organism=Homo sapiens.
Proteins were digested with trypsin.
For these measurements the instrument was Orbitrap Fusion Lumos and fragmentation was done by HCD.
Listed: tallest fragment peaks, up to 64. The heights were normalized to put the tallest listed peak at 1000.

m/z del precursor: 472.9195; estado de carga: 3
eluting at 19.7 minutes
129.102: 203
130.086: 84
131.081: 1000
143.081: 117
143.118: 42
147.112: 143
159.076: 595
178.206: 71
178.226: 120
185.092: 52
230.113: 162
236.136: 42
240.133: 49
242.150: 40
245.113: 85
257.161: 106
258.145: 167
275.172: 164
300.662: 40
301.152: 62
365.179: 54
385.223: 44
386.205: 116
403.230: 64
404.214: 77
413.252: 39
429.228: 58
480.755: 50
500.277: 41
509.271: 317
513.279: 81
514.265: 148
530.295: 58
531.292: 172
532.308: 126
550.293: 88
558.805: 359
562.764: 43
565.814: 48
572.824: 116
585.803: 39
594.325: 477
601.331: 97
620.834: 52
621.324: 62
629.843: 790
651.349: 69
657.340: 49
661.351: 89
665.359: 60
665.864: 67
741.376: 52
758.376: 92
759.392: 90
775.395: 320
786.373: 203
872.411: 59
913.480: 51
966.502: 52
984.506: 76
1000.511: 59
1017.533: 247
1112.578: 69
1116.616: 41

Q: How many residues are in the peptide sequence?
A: The peptide is 12 residues long.

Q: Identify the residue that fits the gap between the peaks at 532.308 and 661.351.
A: Delta = 129.043; match: glutamate (E) (residue mass 129.043).

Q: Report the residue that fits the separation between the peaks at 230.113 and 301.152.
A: For a gap of 71.039, the match is alanine (A), with residue mass 71.037.

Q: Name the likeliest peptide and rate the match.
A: SAAAVK(gg)NEKEQK (0.99)

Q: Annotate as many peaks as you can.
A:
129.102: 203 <y1-H2O>
130.086: 84 <y1-NH3>
131.081: 1000 <a2>
143.081: 117 <internal-AA>
143.118: 42 <none>
147.112: 143 <y1>
159.076: 595 <b2>
178.206: 71 <none>
178.226: 120 <none>
185.092: 52 <none>
230.113: 162 <b3>
236.136: 42 <none>
240.133: 49 <none>
242.150: 40 <internal-AAV>
245.113: 85 <none>
257.161: 106 <y2-H2O>
258.145: 167 <y2-NH3>
275.172: 164 <y2>
300.662: 40 <none>
301.152: 62 <b4>
365.179: 54 <none>
385.223: 44 <none>
386.205: 116 <y3-H2O>
403.230: 64 <none>
404.214: 77 <y3>
413.252: 39 <internal-AVK(gg)>
429.228: 58 <none>
480.755: 50 <none>
500.277: 41 <none>
509.271: 317 <y7++>
513.279: 81 <none>
514.265: 148 <none>
530.295: 58 <none>
531.292: 172 <none>
532.308: 126 <y4>
550.293: 88 <y8-NH3++>
558.805: 359 <y8++>
562.764: 43 <none>
565.814: 48 <none>
572.824: 116 <none>
585.803: 39 <y9-NH3++>
594.325: 477 <y9++>
601.331: 97 <none>
620.834: 52 <y10-H2O++>
621.324: 62 <y10-NH3++>
629.843: 790 <y10++>
651.349: 69 <none>
657.340: 49 <none>
661.351: 89 <y5>
665.359: 60 <y11++>
665.864: 67 <y11++ iso1>
741.376: 52 <none>
758.376: 92 <y6-NH3>
759.392: 90 <none>
775.395: 320 <y6>
786.373: 203 <none>
872.411: 59 <none>
913.480: 51 <none>
966.502: 52 <none>
984.506: 76 <none>
1000.511: 59 <y7-NH3>
1017.533: 247 <y7>
1112.578: 69 <none>
1116.616: 41 <none>

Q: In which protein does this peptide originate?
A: E3 ubiquitin-protein ligase RNF213 (RNF213, Q63HN8), residues 348 to 359.

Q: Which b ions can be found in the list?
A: b2, b3 and b4.